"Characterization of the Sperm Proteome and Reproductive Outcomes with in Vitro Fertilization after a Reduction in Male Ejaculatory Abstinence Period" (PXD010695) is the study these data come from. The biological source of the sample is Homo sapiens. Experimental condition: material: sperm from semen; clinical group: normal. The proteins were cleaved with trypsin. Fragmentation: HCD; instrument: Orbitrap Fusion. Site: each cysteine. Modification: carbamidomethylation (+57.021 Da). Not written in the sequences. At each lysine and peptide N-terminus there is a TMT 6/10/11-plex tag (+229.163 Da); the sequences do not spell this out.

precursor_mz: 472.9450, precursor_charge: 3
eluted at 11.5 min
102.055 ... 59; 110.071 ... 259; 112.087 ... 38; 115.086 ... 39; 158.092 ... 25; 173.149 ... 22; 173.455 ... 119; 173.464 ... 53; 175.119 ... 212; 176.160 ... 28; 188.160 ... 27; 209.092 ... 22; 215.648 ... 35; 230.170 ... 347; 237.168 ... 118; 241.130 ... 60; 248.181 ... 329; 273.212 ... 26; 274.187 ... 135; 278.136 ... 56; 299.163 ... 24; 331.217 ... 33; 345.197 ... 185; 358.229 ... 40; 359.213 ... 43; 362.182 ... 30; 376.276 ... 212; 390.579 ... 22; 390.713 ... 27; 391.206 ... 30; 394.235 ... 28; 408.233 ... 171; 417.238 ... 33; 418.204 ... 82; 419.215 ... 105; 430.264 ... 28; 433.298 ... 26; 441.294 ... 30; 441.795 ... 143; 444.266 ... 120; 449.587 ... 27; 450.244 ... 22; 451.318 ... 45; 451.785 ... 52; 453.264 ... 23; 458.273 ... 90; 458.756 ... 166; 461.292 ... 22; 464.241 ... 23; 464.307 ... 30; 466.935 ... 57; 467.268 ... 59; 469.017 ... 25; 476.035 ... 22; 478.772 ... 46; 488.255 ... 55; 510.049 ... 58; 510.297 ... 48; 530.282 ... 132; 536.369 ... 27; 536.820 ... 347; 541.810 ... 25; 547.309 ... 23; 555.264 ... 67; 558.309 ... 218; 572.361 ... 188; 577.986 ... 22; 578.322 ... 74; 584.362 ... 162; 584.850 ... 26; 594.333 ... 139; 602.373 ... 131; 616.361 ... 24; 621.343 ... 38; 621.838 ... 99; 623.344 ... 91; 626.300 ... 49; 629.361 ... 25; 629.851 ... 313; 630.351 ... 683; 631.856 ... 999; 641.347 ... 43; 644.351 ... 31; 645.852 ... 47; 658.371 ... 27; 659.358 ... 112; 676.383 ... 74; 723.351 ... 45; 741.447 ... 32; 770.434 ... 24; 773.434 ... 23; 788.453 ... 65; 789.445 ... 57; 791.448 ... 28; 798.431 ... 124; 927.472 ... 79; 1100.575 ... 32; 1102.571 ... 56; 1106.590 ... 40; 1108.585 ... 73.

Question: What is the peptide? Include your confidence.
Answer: DVNTREPK (very high)

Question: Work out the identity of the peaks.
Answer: immonium E = 102.055 | immonium R-NH3 = 112.087 | whole tag = 230.170 | y2^2 = 237.168 | b1 = 345.197 | y1 = 376.276 | b5^2 = 408.233 | y5^2 = 430.264 | b2 = 444.266 | b6-NH3^2 = 464.241 | parent-NH3^3 = 467.268 | y6-NH3^2 = 478.772 | y7^2 = 536.820 | b3 = 558.309 | y3-H2O = 584.362 | y3 = 602.373 | b4-H2O = 641.347 | b4 = 659.358 | y4-NH3 = 741.447 | b5-NH3 = 798.431 | b6-NH3 = 927.472

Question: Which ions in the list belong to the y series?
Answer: y1, y2, y3, y5 and y7.